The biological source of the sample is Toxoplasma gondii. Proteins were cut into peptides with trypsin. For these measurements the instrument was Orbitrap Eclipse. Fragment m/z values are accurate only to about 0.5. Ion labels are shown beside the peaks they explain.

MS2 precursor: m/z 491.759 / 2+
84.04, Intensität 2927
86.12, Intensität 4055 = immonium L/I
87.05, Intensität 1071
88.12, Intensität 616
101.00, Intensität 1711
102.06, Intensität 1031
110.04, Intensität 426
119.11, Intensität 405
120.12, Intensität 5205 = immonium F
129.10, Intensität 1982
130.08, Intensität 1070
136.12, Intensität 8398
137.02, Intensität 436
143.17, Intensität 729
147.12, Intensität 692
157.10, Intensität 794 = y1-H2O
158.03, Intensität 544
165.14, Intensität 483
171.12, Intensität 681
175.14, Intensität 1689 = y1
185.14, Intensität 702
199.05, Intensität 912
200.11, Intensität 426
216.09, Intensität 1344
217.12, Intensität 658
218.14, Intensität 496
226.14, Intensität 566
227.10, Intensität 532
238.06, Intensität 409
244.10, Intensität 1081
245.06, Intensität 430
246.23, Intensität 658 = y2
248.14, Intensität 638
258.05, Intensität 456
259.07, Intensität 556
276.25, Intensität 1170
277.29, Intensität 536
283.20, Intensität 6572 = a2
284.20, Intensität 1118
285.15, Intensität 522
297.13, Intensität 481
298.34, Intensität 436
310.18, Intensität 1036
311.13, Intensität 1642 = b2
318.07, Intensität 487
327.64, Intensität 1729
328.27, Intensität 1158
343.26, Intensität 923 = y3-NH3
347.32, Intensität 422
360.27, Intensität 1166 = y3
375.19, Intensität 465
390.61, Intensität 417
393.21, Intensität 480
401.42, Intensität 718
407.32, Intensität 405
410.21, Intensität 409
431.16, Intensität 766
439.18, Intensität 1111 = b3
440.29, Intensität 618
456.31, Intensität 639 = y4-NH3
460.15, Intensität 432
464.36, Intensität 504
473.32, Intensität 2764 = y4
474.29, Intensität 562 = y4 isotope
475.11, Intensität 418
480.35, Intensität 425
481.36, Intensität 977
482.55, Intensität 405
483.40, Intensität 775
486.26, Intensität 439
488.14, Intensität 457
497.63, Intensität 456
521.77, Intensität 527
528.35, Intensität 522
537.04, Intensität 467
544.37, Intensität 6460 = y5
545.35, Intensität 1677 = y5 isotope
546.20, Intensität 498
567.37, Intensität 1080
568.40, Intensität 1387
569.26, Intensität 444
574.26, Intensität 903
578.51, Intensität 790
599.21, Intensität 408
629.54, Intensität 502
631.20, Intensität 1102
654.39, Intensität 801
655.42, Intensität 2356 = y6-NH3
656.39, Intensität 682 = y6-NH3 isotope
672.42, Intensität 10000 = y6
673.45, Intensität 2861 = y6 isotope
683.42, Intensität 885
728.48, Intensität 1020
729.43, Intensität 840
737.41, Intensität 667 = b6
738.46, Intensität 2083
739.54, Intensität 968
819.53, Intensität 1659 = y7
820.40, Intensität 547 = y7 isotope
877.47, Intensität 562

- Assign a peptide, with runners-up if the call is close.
  #1 YFQALNAR: confident, 99%

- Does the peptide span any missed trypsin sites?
  Count: 0.

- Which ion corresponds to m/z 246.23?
  m/z 246.23 is due to y2, that is, the last 2 residues (AR), charge 1+.

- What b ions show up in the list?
  b2, b3 and b6.

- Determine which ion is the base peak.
  The peak at m/z 672.42 is assigned to y6, which represents the last 6 residues (QALNAR), charge 1+.